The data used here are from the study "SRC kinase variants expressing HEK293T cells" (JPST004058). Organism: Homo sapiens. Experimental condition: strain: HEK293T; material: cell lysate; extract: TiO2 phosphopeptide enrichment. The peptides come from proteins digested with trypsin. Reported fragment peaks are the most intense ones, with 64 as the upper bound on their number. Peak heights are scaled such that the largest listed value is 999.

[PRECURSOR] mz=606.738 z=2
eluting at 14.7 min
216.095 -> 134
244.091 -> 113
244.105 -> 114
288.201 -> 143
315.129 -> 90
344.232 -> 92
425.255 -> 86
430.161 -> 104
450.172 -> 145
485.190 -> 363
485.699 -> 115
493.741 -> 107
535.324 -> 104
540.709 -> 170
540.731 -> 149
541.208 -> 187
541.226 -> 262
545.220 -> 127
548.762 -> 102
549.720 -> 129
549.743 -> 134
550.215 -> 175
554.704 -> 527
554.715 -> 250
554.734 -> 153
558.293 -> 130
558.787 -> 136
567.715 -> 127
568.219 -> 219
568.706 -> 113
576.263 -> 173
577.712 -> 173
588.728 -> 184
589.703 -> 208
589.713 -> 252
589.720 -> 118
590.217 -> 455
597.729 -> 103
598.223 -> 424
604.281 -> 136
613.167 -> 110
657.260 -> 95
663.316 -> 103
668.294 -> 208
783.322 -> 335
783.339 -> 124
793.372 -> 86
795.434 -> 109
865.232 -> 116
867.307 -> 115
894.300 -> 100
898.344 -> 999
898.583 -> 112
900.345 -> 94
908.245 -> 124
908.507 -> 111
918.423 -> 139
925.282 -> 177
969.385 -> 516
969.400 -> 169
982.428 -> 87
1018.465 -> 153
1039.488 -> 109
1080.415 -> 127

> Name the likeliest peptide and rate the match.
NEADDY[Phospho]HLR, 99%

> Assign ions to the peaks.
898.344 y6, 969.385 y7, 598.223 prec-NH3++, 485.190 y7++, 783.322 y5, 668.294 y4, 541.208 y8-NH3++, 925.282 b7, 540.709 y8-H2O++, 288.201 y2, 216.095 a2, 549.720 y8++, 1080.415 y8-H2O, 908.245 b7-NH3, 244.091 b2, 430.161 b4, 597.729 prec-H2O++, 315.129 b3, 425.255 y3

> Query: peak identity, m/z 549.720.
You are looking at y8++ at m/z 549.720, which corresponds to the last 8 residues (EADDYHLR), charge 2+.

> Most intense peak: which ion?
Ion: y6. m/z: 898.344. Corresponds to the last 6 residues (DDYHLR), charge 1+.